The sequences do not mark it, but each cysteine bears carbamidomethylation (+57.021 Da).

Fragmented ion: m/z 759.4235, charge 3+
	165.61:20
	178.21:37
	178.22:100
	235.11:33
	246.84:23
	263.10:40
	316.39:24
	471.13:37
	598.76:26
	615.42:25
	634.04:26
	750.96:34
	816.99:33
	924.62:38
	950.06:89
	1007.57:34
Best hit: FDDPGLMLMGFKPLVLLK[+114.0429]K (prob. 80%) or FDDPGLMLMGFKPLVLLKK[+114.0429] (prob. 5%)
The peaks do not settle the modification site.
Taxon: Homo sapiens; Measured neutral mass: 2275.249 Da
Matched peaks for the first candidate: 615.42 (y4); 924.62 (y7); 750.96 (y12++); 950.06 (y16++); 1007.57 (y17++); 263.10 (b2); 235.11 (a2)

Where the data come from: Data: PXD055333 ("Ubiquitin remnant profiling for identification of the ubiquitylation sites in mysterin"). Sampled organism(s): Homo sapiens. Experimental condition: strain: HEK293T; material: cells; genotype: mysterin RZ finger mutant (H4509A) overexpression; extract: K-ε-GG ubiquitin remnant peptide enrichment. Digestion was done with trypsin. Instrument: Orbitrap Fusion Lumos; fragmentation: HCD.